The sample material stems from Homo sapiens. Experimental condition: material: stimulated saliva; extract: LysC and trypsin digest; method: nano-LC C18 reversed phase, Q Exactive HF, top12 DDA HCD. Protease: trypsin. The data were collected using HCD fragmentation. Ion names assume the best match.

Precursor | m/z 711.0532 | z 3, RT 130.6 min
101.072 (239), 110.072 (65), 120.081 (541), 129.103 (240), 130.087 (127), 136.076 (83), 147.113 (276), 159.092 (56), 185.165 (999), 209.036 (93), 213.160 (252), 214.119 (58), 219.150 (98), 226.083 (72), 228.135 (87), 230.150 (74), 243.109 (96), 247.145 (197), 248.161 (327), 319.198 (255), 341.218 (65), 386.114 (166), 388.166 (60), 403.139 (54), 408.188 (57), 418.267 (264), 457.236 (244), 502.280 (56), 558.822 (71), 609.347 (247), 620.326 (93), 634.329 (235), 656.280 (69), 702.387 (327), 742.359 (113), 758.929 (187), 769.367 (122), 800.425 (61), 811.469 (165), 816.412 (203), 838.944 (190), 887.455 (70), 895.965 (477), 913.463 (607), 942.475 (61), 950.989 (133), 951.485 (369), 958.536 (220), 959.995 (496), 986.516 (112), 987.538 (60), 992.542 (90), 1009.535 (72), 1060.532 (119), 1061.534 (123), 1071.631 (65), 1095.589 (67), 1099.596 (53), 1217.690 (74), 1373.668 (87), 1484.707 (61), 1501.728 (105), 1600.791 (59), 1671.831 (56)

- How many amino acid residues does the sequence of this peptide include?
  Residues: 18.

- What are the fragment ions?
  - 185.165: a2
- 959.995: y16++
- 895.965: y15++
- 951.485: y16-NH3++
- 702.387: y12++
- 248.161: y2
- 147.113: y1
- 418.267: y4
- 319.198: y3
- 213.160: b2
- 609.347: y11++
- 129.103: y1-H2O
- 101.072: imm Q
- 634.329: b10-NH3++
- 838.944: y14++
- 758.929: y13++
- 950.989: y16-H2O++
- 130.087: y1-NH3
- 243.109: int(QN)
- 620.326: y6
- 228.135: int(VQ)
- 230.150: y2-H2O
- 1217.690: y11
- 1009.535: y17++
- 558.822: y10++
- 887.455: y15-NH3++
- 341.218: b3
- 388.166: int(NC[+57.0215]L)
- 159.092: imm W
- 502.280: y9++
- 403.139: int(QNC[+57.0215])

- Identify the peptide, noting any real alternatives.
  {"LVQNC[+57.0215]LWTLRNLSDVATK": "99%"}

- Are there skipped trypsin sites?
  1 missed: after R10.

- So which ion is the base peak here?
  The peak at m/z 185.165 comes from a2, that is, the first 2 residues (LV), charge 1+, minus CO.